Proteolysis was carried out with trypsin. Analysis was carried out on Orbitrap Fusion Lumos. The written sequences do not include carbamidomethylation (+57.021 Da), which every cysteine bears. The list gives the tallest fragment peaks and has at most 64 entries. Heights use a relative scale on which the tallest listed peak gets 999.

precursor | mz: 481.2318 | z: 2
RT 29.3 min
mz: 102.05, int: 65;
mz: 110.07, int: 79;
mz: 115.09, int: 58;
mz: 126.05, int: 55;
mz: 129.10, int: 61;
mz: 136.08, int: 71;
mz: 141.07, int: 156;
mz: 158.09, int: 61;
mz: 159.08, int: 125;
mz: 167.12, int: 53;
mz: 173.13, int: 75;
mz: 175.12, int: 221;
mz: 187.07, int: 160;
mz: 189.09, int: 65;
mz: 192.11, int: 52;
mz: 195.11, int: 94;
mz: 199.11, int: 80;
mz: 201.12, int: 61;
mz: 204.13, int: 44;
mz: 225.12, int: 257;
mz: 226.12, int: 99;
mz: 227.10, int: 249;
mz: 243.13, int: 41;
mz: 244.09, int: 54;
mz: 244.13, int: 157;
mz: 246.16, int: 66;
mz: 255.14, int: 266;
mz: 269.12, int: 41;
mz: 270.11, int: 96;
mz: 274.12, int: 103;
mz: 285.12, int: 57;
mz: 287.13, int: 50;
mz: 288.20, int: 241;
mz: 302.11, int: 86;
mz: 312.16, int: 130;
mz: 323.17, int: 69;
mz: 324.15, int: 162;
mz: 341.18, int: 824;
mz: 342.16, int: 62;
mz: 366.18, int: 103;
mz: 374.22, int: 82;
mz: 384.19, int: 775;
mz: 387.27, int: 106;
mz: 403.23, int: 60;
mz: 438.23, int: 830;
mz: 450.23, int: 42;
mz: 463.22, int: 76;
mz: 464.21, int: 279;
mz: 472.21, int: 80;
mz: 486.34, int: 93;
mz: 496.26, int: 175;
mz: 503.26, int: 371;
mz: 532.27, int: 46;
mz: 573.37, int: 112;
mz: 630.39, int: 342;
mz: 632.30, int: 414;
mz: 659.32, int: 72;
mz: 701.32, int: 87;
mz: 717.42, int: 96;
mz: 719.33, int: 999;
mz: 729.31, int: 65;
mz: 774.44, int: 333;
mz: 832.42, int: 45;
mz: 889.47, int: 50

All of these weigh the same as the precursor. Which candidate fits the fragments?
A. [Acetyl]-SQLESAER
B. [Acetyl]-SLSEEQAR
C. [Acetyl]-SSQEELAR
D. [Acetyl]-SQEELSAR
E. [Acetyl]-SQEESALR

Answer: B
Matches (b and y ions) = 2 for A, 8 for B, 3 for C, 3 for D and 3 for E.

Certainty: high
Assignments:
102.05 a(1)
158.09 y(1)-NH3
175.12 y(1)
225.12 b(2)-H2O
243.13 b(2)
246.16 y(2)
312.16 b(3)-H2O
374.22 y(3)
503.26 y(4)
632.30 y(5)
701.32 y(6)-H2O
719.33 y(6)
832.42 y(7)